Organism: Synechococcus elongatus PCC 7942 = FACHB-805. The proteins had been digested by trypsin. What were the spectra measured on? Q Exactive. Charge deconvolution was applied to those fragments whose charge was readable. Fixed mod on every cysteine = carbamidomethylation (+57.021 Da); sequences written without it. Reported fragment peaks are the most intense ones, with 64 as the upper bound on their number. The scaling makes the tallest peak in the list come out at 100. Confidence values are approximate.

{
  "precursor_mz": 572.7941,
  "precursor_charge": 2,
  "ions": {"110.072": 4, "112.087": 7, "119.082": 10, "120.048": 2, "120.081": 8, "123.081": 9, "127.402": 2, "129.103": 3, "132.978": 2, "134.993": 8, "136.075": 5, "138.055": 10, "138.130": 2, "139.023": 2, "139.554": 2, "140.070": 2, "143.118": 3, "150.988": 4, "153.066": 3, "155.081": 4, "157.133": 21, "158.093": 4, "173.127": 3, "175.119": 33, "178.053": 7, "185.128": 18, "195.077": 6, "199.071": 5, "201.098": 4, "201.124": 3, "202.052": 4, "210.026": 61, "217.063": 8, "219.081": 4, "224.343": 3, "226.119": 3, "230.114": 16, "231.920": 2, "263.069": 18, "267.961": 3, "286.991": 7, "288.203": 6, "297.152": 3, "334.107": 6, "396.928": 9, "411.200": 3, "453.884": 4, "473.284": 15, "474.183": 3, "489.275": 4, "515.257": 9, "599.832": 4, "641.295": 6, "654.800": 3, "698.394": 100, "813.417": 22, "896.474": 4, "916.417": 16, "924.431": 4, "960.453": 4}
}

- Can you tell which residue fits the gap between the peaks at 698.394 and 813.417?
  That is a gap of 115.023, so it matches aspartate (D) (residue mass 115.027).

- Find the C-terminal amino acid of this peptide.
  R (arginine).

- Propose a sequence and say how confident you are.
  - LAM[+15.9949]DPQGQLR 99%

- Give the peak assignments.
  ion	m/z
y6+	698.39
y1+	175.12
y7+	813.42
a2+	157.13
internal-M[+15.9949]D	263.07
b2+	185.13
y4+	473.28
Imm-R-NH3	112.09
y2+	288.20
internal-AM[+15.9949]D	334.11
y1-NH3+	158.09
internal-AM[+15.9949]	219.08
y8+	960.45
internal-PQ	226.12
internal-PQGQ	411.20

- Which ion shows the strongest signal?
  Peak m/z 698.394 -> y6+: the last 6 residues (PQGQLR), charge 1+.

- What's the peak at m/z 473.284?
  Identity of m/z 473.284: y4+ - the last 4 residues (GQLR), charge 1+.